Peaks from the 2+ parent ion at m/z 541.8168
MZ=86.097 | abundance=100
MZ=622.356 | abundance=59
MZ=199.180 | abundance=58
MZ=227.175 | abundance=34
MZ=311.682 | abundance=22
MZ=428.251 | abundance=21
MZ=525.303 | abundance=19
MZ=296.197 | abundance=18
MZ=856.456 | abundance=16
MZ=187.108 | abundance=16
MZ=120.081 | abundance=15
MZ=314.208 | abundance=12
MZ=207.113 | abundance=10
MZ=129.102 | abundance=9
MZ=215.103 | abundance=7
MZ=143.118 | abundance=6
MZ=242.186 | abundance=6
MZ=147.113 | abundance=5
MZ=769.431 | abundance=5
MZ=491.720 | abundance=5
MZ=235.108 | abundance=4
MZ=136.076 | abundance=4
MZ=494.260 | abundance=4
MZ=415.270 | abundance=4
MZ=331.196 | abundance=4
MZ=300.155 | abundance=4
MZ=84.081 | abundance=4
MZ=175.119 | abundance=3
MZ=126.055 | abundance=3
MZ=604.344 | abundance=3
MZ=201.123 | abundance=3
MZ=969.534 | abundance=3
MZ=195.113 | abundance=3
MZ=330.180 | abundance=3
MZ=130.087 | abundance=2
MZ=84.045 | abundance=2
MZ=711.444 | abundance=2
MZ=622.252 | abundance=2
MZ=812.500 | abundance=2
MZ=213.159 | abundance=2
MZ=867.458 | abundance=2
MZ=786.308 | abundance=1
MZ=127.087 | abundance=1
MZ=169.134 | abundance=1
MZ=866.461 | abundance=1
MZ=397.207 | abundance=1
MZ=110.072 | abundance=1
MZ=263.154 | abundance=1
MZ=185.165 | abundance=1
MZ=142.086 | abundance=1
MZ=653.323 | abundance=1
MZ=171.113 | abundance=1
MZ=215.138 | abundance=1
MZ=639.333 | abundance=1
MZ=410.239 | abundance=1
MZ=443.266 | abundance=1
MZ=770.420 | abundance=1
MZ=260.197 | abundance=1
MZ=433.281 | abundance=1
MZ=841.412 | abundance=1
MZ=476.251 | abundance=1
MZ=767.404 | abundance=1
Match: ILSFPPPPSK [99%]
PTMs: none; Chemical formula: C53H83N11O13; Calculated mass: 1081.6172 Da; Mass error: +1.7 ppm; Matched intensity: 82%; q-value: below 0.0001; Source protein: Amidohydrolase 3 domain-containing protein (NEMVEDRAFT_v1g202708, A7RVE1); Taxon: Nematostella vectensis
Labelled peaks:
m/z 147.113: y1 +K
m/z 331.196: y3 +PS
m/z 428.251: y4 +P
m/z 525.303: y5 +P
m/z 263.154: y5 2+
m/z 622.356: y6 +P
m/z 311.682: y6 2+
m/z 769.431: y7 +F
m/z 856.456: y8 +S
m/z 969.534: y9 +L
m/z 227.175: b2 +IL
m/z 314.208: b3 +S
m/z 129.102: y1-H2O
m/z 130.087: y1-NH3
m/z 410.239: y4-H2O
m/z 604.344: y6-H2O
m/z 296.197: b3-H2O
m/z 443.266: b4-H2O
m/z 199.180: a2
m/z 195.113: internal PP
m/z 201.123: internal LS
m/z 207.113: internal SF-CO
m/z 235.108: internal SF
m/z 476.251: internal PPPPS
m/z 84.081: imm. K-NH3
m/z 86.097: imm. L/I
m/z 120.081: imm. F

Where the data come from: The sample was taken from Nematostella vectensis. Digestion protease: trypsin. Peptides were fragmented with HCD and the spectra were recorded on Q Exactive.